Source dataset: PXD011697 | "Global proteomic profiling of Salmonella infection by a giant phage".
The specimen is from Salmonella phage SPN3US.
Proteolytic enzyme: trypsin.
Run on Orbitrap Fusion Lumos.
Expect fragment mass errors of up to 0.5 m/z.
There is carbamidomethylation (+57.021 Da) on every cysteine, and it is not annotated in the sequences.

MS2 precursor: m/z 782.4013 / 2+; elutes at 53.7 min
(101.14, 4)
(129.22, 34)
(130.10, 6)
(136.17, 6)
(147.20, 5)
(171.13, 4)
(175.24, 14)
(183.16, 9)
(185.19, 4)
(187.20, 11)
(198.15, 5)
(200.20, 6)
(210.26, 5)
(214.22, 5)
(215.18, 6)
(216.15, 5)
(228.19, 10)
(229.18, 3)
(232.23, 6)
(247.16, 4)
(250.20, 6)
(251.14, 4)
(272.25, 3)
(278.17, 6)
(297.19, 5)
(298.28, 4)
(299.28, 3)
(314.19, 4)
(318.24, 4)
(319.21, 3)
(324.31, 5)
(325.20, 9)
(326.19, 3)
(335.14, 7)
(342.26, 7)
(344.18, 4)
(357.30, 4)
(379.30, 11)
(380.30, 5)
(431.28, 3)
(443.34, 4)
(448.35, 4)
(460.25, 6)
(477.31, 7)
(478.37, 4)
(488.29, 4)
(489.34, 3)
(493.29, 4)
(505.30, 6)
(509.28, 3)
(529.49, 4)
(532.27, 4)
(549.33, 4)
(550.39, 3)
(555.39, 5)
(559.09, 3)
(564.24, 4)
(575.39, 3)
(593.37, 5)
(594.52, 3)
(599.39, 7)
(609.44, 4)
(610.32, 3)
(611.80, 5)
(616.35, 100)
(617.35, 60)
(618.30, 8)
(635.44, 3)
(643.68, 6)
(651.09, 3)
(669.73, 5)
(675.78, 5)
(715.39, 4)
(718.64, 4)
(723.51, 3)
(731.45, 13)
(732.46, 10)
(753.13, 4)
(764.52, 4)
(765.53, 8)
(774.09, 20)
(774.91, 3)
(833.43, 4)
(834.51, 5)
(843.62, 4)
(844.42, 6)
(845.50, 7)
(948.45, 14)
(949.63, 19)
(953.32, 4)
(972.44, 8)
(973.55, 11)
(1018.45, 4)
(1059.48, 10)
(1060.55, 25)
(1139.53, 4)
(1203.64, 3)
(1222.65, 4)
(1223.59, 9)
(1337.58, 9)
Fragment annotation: 101.14 a1, 136.17 Y immonium, 175.24 y1, 200.20 a2, 210.26 b2-H2O, 228.19 b2, 314.19 a3, 318.24 y2-NH3, 324.31 b3-H2O, 325.20 b3-NH3, 335.14 y2, 342.26 b3, 431.28 y3-NH3, 448.35 y3, 477.31 a4, 488.29 b4-NH3, 505.30 b4, 564.24 a5, 575.39 b5-NH3, 599.39 y5-NH3, 616.35 y5, 731.45 y6, 833.43 b7, 844.42 y7, 948.45 b8, 972.44 y8, 1059.48 y9, 1222.65 y10
Proposed sequence: KVNYSQIDPALCR
Probability: 0.99
Formula: C67H110N20O21S; Precursor mass error: +0.3 ppm; Matched intensity: 36%; Backbone bonds with an ion: 10 of 12; Observed mass: 1562.788 Da